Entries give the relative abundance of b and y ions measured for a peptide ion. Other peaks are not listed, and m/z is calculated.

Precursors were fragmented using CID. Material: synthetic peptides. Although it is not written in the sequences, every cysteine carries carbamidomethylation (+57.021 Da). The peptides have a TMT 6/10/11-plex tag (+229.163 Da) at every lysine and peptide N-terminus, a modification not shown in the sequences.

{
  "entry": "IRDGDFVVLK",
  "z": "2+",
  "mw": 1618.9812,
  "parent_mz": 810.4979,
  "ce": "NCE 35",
  "peakList": [[786.431,999,"b5"],[834.565,819,"y5"],[376.276,230,"y1"],[1006.613,220,"y7"],[489.360,210,"y2"],[614.382,190,"b3"],[1244.720,160,"b9"],[1131.636,140,"b8"],[588.428,120,"y3"],[1032.568,90,"b7"],[1121.640,70,"y8"],[499.355,60,"b2"],[687.497,60,"y4"],[516.787,50,"b7++"],[343.254,40,"b1"],[566.322,40,"b8++"],[622.864,40,"b9++"],[933.499,40,"b6"],[639.374,30,"y9++"],[1277.741,30,"y9"],[561.324,20,"y8++"],[671.404,20,"b4"],[503.810,10,"y7++"]]
}

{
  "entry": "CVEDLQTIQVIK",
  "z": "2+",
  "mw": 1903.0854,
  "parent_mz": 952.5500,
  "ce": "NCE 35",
  "peakList": [[733.339,999,"b4"],[1171.761,679,"y8"],[489.360,400,"y2"],[1415.740,380,"b10"],[376.276,360,"y1"],[716.487,350,"y4"],[930.619,350,"y6"],[974.481,280,"b6"],[846.423,250,"b5"],[1528.824,240,"b11"],[1058.677,230,"y7"],[1316.672,210,"b9"],[618.312,190,"b3"],[1188.613,190,"b8"],[588.428,180,"y3"],[1075.529,180,"b7"],[829.571,170,"y5"],[1286.788,160,"y9"],[390.201,140,"b1"],[1514.899,100,"y11"],[529.842,90,"y7++"],[586.384,50,"y8++"],[643.898,20,"y9++"],[708.419,20,"y10++"]]
}

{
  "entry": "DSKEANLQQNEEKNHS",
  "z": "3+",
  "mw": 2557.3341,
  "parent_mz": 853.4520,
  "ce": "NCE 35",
  "peakList": [[672.880,999,"b8++"],[736.909,742,"b9++"],[552.308,656,"b6++"],[1107.579,514,"y15++"],[1158.624,428,"b14++"],[820.913,400,"y12++"],[922.973,400,"b12++"],[608.851,314,"b7++"],[1086.538,285,"y7"],[1101.602,285,"b13++"],[345.197,257,"b1"],[714.410,257,"y4"],[789.487,257,"b3"],[793.931,257,"b10++"],[459.768,228,"b4++"],[843.452,200,"y5"],[1103.610,200,"b6"],[785.395,171,"y11++"],[1216.694,171,"b7"],[728.373,143,"y10++"],[972.495,143,"y6"],[1214.596,143,"y8"],[1344.752,143,"b8"],[858.452,114,"b11++"],[918.530,114,"b4"],[495.287,86,"b5++"],[989.567,86,"b5"],[1342.655,86,"y9"],[357.152,57,"y3"],[543.773,57,"y7++"],[1064.063,57,"y14++"],[1455.739,57,"y10"],[1472.811,57,"b9"],[1640.819,57,"y12"],[395.247,29,"b3++"],[486.751,29,"y6++"]]
}

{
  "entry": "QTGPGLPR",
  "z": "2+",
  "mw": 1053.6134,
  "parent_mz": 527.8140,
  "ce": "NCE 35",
  "peakList": [[783.456,999,"b6"],[697.399,659,"y7"],[670.372,400,"b5"],[358.229,340,"b1"],[596.352,320,"y6"],[516.298,180,"b3"],[459.276,160,"b2"],[272.172,150,"y2"],[539.330,140,"y5"],[175.119,90,"y1"],[880.509,90,"b7"],[442.277,40,"y4"],[385.256,30,"y3"],[613.351,10,"b4"]]
}

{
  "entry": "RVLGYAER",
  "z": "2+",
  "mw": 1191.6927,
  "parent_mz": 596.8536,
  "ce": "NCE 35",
  "peakList": [[1018.588,999,"b7"],[807.436,440,"y7"],[509.798,320,"b7++"],[386.271,230,"b1"],[175.119,200,"y1"],[708.367,150,"y6"],[889.546,90,"b6"],[445.276,70,"b6++"],[655.445,60,"b4"],[818.509,60,"b5"],[538.262,50,"y4"],[485.340,40,"b2"],[375.199,30,"y3"],[304.162,20,"y2"],[328.226,20,"b4++"],[409.758,20,"b5++"]]
}

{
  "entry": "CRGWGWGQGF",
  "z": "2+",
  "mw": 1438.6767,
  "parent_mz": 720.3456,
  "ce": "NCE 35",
  "peakList": [[609.295,999,"b8++"],[637.806,879,"b9++"],[545.266,240,"b7++"],[1032.504,210,"b6"],[516.755,160,"b6++"],[546.302,160,"b2"],[846.424,150,"b5"],[789.403,140,"b4"],[1089.525,130,"b7"],[594.267,110,"y5"],[390.201,100,"b1"],[603.323,90,"b3"],[1050.490,80,"y9"],[423.716,70,"b5++"],[651.289,60,"y6"],[525.749,40,"y9++"],[408.188,30,"y4"],[894.389,30,"y8"],[1217.584,30,"b8"],[223.108,20,"y2"],[351.166,20,"y3"],[837.368,20,"y7"],[1274.605,10,"b9"]]
}

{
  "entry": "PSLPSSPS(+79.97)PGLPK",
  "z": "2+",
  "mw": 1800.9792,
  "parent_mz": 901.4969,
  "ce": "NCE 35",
  "peakList": [[798.456,999,"b6"],[740.487,569,"y5"],[473.328,420,"y2"],[376.276,220,"y1"],[527.339,220,"b3"],[1329.665,190,"b11"],[1275.655,90,"y10"],[1178.602,70,"y9"],[586.413,60,"y3"],[1004.538,60,"y7"],[414.255,50,"b2"],[1062.507,50,"b8"],[643.434,40,"y4"],[711.424,40,"b5"],[907.485,40,"y6"],[546.289,30,"y8++"],[589.805,30,"y9++"],[1216.581,30,"b10"],[1426.718,30,"b12"],[624.392,20,"b4"],[694.873,20,"y11++"],[738.389,20,"y12++"],[1159.560,20,"b9"],[1475.771,20,"y12"],[1091.570,10,"y8"]]
}

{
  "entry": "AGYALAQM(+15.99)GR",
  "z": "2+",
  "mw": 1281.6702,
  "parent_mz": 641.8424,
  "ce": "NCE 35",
  "peakList": [[592.329,999,"b4"],[705.413,999,"b5"],[776.450,999,"b6"],[904.509,999,"b7"]]
}